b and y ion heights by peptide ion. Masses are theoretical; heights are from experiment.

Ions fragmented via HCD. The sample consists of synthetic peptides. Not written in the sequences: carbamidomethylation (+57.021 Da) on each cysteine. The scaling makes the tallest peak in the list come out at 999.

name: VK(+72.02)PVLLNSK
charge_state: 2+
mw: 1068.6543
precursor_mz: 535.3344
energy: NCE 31
msms:
- mz: 147.113
  i: 38
  annotation: "y1"
- mz: 234.145
  i: 25
  annotation: "y2"
- mz: 300.192
  i: 328
  annotation: "b2"
- mz: 305.202
  i: 1
  annotation: "b5^2"
- mz: 348.188
  i: 156
  annotation: "y3"
- mz: 385.742
  i: 100
  annotation: "y7^2"
- mz: 397.245
  i: 26
  annotation: "b3"
- mz: 461.272
  i: 146
  annotation: "y4"
- mz: 462.282
  i: 31
  annotation: "b8^2"
- mz: 485.800
  i: 94
  annotation: "y8^2"
- mz: 496.313
  i: 3
  annotation: "b4"
- mz: 574.356
  i: 130
  annotation: "y5"
- mz: 673.424
  i: 20
  annotation: "y6"
- mz: 722.481
  i: 7
  annotation: "b6"
- mz: 770.477
  i: 999
  annotation: "y7"
- mz: 923.556
  i: 7
  annotation: "b8"
- mz: 970.593
  i: 6
  annotation: "y8"

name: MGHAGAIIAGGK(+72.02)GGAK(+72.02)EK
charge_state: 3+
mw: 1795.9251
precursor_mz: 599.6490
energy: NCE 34
msms:
- mz: 147.113
  i: 77
  annotation: "y1"
- mz: 276.155
  i: 75
  annotation: "y2"
- mz: 319.658
  i: 11
  annotation: "b7^2"
- mz: 326.128
  i: 75
  annotation: "b3"
- mz: 376.200
  i: 16
  annotation: "b8^2"
- mz: 397.165
  i: 66
  annotation: "b4"
- mz: 411.718
  i: 8
  annotation: "b9^2"
- mz: 431.237
  i: 121
  annotation: "y7^2"
- mz: 454.187
  i: 41
  annotation: "b5"
- mz: 459.748
  i: 20
  annotation: "y8^2"
- mz: 476.271
  i: 164
  annotation: "y3"
- mz: 523.777
  i: 14
  annotation: "y10^2"
- mz: 525.224
  i: 392
  annotation: "b6"
- mz: 547.309
  i: 78
  annotation: "y4"
- mz: 604.330
  i: 182
  annotation: "y5"
- mz: 638.308
  i: 723
  annotation: "b7"
- mz: 661.352
  i: 999
  annotation: "y6"
- mz: 751.392
  i: 255
  annotation: "b8"
- mz: 822.429
  i: 93
  annotation: "b9"
- mz: 861.468
  i: 122
  annotation: "y7"
- mz: 879.451
  i: 45
  annotation: "b10"
- mz: 918.489
  i: 150
  annotation: "y8"
- mz: 936.472
  i: 46
  annotation: "b11"
- mz: 975.511
  i: 386
  annotation: "y9"
- mz: 1046.548
  i: 221
  annotation: "y10"
- mz: 1159.632
  i: 12
  annotation: "y11"
- mz: 1321.668
  i: 7
  annotation: "b15"

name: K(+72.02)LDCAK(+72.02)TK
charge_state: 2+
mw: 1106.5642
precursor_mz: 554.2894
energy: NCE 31
msms:
- mz: 147.113
  i: 999
  annotation: "y1"
- mz: 248.160
  i: 53
  annotation: "y2"
- mz: 260.160
  i: 32
  annotation: "y4^2"
- mz: 314.207
  i: 54
  annotation: "b2"
- mz: 429.234
  i: 68
  annotation: "b3"
- mz: 430.713
  i: 46
  annotation: "b6^2"
- mz: 448.277
  i: 84
  annotation: "y3"
- mz: 519.314
  i: 33
  annotation: "y4"
- mz: 589.265
  i: 18
  annotation: "b4"
- mz: 660.302
  i: 14
  annotation: "b5"

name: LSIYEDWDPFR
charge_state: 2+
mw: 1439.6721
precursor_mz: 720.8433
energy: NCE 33
msms:
- mz: 175.119
  i: 190
  annotation: "y1"
- mz: 201.123
  i: 227
  annotation: "b2"
- mz: 314.207
  i: 46
  annotation: "b3"
- mz: 322.187
  i: 13
  annotation: "y2"
- mz: 419.240
  i: 999
  annotation: "y3"
- mz: 534.267
  i: 83
  annotation: "y4"
- mz: 720.346
  i: 283
  annotation: "y5"
- mz: 721.340
  i: 105
  annotation: "b6"
- mz: 835.373
  i: 284
  annotation: "y6"
- mz: 964.416
  i: 386
  annotation: "y7"
- mz: 1127.479
  i: 525
  annotation: "y8"
- mz: 1240.563
  i: 100
  annotation: "y9"
- mz: 1327.595
  i: 120
  annotation: "y10"

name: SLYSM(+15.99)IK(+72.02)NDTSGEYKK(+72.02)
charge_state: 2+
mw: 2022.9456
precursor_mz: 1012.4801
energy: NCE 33
msms:
- mz: 201.123
  i: 438
  annotation: "b2"
- mz: 219.134
  i: 414
  annotation: "y1"
- mz: 347.229
  i: 653
  annotation: "y2"
- mz: 364.187
  i: 317
  annotation: "b3"
- mz: 451.219
  i: 136
  annotation: "b4"
- mz: 510.292
  i: 483
  annotation: "y3"
- mz: 598.254
  i: 149
  annotation: "b5"
- mz: 639.335
  i: 100
  annotation: "y4"
- mz: 693.316
  i: 78
  annotation: "b12^2"
- mz: 696.356
  i: 312
  annotation: "y5"
- mz: 711.338
  i: 117
  annotation: "b6"
- mz: 783.388
  i: 465
  annotation: "y6"
- mz: 884.436
  i: 409
  annotation: "y7"
- mz: 999.463
  i: 401
  annotation: "y8"
- mz: 1113.506
  i: 964
  annotation: "y9"
- mz: 1313.622
  i: 999
  annotation: "y10"
- mz: 1426.706
  i: 418
  annotation: "y11"
- mz: 1573.741
  i: 94
  annotation: "y12"
- mz: 1660.773
  i: 123
  annotation: "y13"

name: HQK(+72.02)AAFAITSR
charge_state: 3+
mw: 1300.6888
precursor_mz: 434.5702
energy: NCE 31
msms:
- mz: 175.119
  i: 999
  annotation: "y1"
- mz: 233.624
  i: 66
  annotation: "b3^2"
- mz: 238.645
  i: 16
  annotation: "y4^2"
- mz: 262.151
  i: 98
  annotation: "y2"
- mz: 266.125
  i: 71
  annotation: "b2"
- mz: 269.143
  i: 77
  annotation: "b4^2"
- mz: 304.661
  i: 39
  annotation: "b5^2"
- mz: 347.698
  i: 29
  annotation: "y6^2"
- mz: 466.241
  i: 139
  annotation: "b3"
- mz: 476.283
  i: 362
  annotation: "y4"
- mz: 537.278
  i: 181
  annotation: "b4"
- mz: 547.320
  i: 242
  annotation: "y5"
- mz: 608.315
  i: 284
  annotation: "b5"
- mz: 694.388
  i: 62
  annotation: "y6"
- mz: 755.383
  i: 181
  annotation: "b6"
- mz: 765.425
  i: 13
  annotation: "y7"
- mz: 826.421
  i: 79
  annotation: "b7"

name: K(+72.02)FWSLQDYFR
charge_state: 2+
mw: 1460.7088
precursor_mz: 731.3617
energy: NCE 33
msms:
- mz: 175.119
  i: 184
  annotation: "y1"
- mz: 322.187
  i: 57
  annotation: "y2"
- mz: 348.192
  i: 246
  annotation: "b2"
- mz: 485.251
  i: 219
  annotation: "y3"
- mz: 534.271
  i: 153
  annotation: "b3"
- mz: 600.278
  i: 80
  annotation: "y4"
- mz: 621.303
  i: 16
  annotation: "b4"
- mz: 728.336
  i: 162
  annotation: "y5"
- mz: 841.420
  i: 171
  annotation: "y6"
- mz: 928.452
  i: 604
  annotation: "y7"
- mz: 1114.532
  i: 999
  annotation: "y8"
- mz: 1261.600
  i: 264
  annotation: "y9"

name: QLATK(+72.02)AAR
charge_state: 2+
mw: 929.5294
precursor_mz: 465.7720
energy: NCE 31
msms:
- mz: 175.119
  i: 142
  annotation: "y1"
- mz: 242.150
  i: 100
  annotation: "b2"
- mz: 246.156
  i: 138
  annotation: "y2"
- mz: 259.158
  i: 59
  annotation: "y4^2"
- mz: 309.682
  i: 144
  annotation: "y5^2"
- mz: 313.187
  i: 24
  annotation: "b3"
- mz: 317.193
  i: 373
  annotation: "y3"
- mz: 343.198
  i: 2
  annotation: "b6^2"
- mz: 345.201
  i: 90
  annotation: "y6^2"
- mz: 414.235
  i: 10
  annotation: "b4"
- mz: 517.309
  i: 356
  annotation: "y4"
- mz: 618.357
  i: 409
  annotation: "y5"
- mz: 685.388
  i: 2
  annotation: "b6"
- mz: 689.394
  i: 999
  annotation: "y6"
- mz: 756.425
  i: 5
  annotation: "b7"
- mz: 802.478
  i: 46
  annotation: "y7"

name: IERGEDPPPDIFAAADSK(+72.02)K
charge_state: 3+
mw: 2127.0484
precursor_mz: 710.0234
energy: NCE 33
msms:
- mz: 147.113
  i: 103
  annotation: "y1"
- mz: 243.134
  i: 53
  annotation: "b2"
- mz: 347.229
  i: 229
  annotation: "y2"
- mz: 350.667
  i: 37
  annotation: "b6^2"
- mz: 399.193
  i: 146
  annotation: "b7^2"
- mz: 434.261
  i: 165
  annotation: "y3"
- mz: 447.719
  i: 240
  annotation: "b8^2"
- mz: 496.246
  i: 18
  annotation: "b9^2"
- mz: 549.288
  i: 146
  annotation: "y4"
- mz: 553.759
  i: 152
  annotation: "b10^2"
- mz: 585.299
  i: 31
  annotation: "b5"
- mz: 610.301
  i: 89
  annotation: "b11^2"
- mz: 620.325
  i: 240
  annotation: "y5"
- mz: 666.346
  i: 86
  annotation: "y12^2"
- mz: 683.836
  i: 47
  annotation: "b12^2"
- mz: 691.362
  i: 401
  annotation: "y6"
- mz: 700.326
  i: 999
  annotation: "b6"
- mz: 714.872
  i: 31
  annotation: "y13^2"
- mz: 719.354
  i: 18
  annotation: "b13^2"
- mz: 762.399
  i: 398
  annotation: "y7"
- mz: 797.379
  i: 379
  annotation: "b7"
- mz: 909.468
  i: 278
  annotation: "y8"
- mz: 1022.552
  i: 48
  annotation: "y9"
- mz: 1106.511
  i: 288
  annotation: "b10"
- mz: 1137.579
  i: 49
  annotation: "y10"
- mz: 1219.595
  i: 105
  annotation: "b11"
- mz: 1234.631
  i: 178
  annotation: "y11"

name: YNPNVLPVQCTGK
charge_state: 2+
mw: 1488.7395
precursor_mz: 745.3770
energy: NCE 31
msms:
- mz: 147.113
  i: 100
  annotation: "y1"
- mz: 204.134
  i: 23
  annotation: "y2"
- mz: 278.114
  i: 126
  annotation: "b2"
- mz: 305.182
  i: 47
  annotation: "y3"
- mz: 375.166
  i: 19
  annotation: "b3"
- mz: 395.200
  i: 31
  annotation: "y7^2"
- mz: 465.213
  i: 50
  annotation: "y4"
- mz: 489.209
  i: 12
  annotation: "b4"
- mz: 588.278
  i: 57
  annotation: "b5"
- mz: 593.271
  i: 86
  annotation: "y5"
- mz: 606.824
  i: 249
  annotation: "y11^2"
- mz: 692.340
  i: 43
  annotation: "y6"
- mz: 789.392
  i: 999
  annotation: "y7"
- mz: 798.414
  i: 7
  annotation: "b7"
- mz: 902.476
  i: 417
  annotation: "y8"
- mz: 1001.545
  i: 118
  annotation: "y9"
- mz: 1115.588
  i: 87
  annotation: "y10"
- mz: 1212.641
  i: 156
  annotation: "y11"
- mz: 1286.620
  i: 5
  annotation: "b11"